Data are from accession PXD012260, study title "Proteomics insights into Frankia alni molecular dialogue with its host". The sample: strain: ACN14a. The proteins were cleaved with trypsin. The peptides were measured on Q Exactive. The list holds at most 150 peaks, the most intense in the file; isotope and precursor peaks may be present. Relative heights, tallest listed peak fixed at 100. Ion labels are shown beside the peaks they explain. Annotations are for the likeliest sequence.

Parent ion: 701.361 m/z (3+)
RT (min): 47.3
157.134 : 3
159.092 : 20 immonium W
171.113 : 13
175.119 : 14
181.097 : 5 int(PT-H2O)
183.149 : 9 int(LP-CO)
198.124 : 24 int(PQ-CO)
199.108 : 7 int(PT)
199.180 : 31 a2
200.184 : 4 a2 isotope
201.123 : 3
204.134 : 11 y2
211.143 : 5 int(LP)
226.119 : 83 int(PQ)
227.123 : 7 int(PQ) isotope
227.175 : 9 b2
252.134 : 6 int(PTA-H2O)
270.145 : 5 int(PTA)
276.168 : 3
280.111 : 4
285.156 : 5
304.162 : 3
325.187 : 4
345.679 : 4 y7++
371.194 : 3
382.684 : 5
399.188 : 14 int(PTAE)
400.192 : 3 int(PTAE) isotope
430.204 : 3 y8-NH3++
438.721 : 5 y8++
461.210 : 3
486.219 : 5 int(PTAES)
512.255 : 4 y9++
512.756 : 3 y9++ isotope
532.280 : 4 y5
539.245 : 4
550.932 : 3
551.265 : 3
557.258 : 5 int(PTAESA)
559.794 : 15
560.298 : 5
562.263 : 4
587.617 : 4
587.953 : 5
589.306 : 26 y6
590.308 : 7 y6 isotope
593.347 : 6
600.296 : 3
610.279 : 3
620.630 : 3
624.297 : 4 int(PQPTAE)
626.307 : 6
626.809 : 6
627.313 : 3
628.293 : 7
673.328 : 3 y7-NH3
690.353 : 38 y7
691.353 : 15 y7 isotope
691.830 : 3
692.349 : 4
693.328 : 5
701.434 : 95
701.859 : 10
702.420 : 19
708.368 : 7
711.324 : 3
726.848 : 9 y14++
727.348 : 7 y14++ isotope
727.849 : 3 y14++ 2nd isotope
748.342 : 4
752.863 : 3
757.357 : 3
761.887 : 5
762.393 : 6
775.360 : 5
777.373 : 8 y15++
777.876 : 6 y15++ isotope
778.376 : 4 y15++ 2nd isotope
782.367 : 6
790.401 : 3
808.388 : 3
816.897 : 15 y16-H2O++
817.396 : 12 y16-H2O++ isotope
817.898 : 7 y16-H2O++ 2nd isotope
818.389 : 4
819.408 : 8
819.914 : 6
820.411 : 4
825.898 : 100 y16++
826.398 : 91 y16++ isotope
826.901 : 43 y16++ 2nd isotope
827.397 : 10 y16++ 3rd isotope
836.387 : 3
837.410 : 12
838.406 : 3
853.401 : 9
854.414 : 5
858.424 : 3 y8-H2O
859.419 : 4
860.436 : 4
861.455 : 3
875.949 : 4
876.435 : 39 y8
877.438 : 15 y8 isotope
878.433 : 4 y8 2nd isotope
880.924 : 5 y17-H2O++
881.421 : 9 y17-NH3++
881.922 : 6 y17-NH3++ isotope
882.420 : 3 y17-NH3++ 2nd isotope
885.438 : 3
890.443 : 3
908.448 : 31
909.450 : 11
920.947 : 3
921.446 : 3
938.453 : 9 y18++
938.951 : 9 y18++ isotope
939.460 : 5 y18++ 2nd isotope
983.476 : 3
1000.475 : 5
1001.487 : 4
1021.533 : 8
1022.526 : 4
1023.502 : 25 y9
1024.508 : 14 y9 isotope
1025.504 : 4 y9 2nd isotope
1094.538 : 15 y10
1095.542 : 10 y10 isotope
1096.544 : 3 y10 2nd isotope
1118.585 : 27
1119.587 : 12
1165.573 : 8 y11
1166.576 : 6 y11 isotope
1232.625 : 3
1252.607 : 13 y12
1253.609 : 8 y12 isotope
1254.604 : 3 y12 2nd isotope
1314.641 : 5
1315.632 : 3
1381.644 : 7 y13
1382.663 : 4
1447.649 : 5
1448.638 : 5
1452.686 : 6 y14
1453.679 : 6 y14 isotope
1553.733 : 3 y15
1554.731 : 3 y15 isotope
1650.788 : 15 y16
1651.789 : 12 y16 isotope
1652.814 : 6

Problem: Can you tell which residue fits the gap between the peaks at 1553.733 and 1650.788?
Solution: The residue mass of proline (P) is 97.053, which matches the gap of 97.055.

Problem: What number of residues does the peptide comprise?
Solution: 20 residues in total.

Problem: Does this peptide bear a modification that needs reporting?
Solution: No, none.

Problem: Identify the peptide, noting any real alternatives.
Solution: LLPQPTAESAAFWTGGRDGK
Est. probability: 99%
Another precursor seems to contribute: VANPIAEDAAYLR, charge 2, m/z 701.87; its peaks: b2 (171.113) | y1 (175.119) | b3 (285.156) | y6 (708.368) | y7 (837.410) | y8 (908.448) | y9 (1021.533) | y10 (1118.585) | y11 (1232.625)